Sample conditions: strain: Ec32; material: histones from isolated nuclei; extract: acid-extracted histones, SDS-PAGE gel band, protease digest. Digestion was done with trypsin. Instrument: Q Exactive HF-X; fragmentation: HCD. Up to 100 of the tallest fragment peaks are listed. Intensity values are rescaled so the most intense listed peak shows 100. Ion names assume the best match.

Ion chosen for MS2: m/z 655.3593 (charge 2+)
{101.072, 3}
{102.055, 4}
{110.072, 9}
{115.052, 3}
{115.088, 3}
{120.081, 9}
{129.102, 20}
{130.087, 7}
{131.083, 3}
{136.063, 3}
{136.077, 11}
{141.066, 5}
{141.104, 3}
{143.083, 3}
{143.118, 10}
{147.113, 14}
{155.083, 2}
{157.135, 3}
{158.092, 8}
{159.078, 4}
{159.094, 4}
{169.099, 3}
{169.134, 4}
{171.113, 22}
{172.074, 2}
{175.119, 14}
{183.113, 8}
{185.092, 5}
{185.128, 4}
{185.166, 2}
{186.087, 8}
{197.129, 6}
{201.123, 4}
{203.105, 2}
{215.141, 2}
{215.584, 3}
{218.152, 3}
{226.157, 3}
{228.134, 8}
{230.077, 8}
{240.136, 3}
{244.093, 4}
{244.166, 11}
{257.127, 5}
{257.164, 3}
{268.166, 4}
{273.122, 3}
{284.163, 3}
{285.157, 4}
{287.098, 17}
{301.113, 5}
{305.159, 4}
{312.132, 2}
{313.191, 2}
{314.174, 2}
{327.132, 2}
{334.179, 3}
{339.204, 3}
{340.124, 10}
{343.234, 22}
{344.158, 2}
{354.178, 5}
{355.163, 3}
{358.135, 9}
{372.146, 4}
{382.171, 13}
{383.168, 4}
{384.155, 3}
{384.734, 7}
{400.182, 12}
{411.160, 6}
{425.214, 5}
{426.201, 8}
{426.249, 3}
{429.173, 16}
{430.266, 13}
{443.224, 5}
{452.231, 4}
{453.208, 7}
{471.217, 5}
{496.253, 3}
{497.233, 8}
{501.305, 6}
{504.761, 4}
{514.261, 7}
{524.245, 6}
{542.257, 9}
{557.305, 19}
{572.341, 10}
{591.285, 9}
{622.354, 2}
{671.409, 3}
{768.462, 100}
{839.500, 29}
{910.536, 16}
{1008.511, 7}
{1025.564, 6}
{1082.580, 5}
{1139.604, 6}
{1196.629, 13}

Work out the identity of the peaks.
147.113 y1 +K, 343.234 y3 +PV, 430.266 y4 +S, 501.305 y5 +A, 572.341 y6 +A, 671.409 y7 +V, 768.462 y8 +P, 384.734 y8++, 839.500 y9 +A, 910.536 y10 +A, 1025.564 y11 +D, 1082.580 y12 +G, 1139.604 y13 +G, 1196.629 y14 +G, 171.113 b2 +LG, 228.134 b3 +G, 285.157 b4 +G, 400.182 b5 +D, 471.217 b6 +A, 542.257 b7 +A, 129.102 y1-H2O, 130.087 y1-NH3, 382.171 b5-H2O, 453.208 b6-H2O, 524.245 b7-H2O, 143.118 a2, 443.224 a6, 514.261 a7, 115.052 internal GG, 115.088 internal AA-CO, 131.083 internal AS-CO, 141.066 internal AS-H2O, 141.104 internal AP-CO, 143.083 internal AA, 159.078 internal AS, 169.099 internal AP, 169.134 internal PV-CO, 172.074 internal GGG, 185.092 internal SP, 197.129 internal PV, 230.077 internal GGD, 240.136 internal AAP, 244.093 internal GDA, 268.166 internal APV, 287.098 internal GGGD, 301.113 internal GGDA, 339.204 internal AAPV, 355.163 internal DAAP

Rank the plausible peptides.
1) LGGGDAAPVAASPVK | 0.99

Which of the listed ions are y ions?
y1, y3, y4, y5, y6, y7, y8, y9, y10, y11, y12, y13 and y14.

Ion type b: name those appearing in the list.
b2, b3, b4, b5, b6 and b7.

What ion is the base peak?
Ion: y8. m/z: 768.462. Corresponds to the last 8 residues (PVAASPVK), charge 1+.

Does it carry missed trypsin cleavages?
No missed cleavages.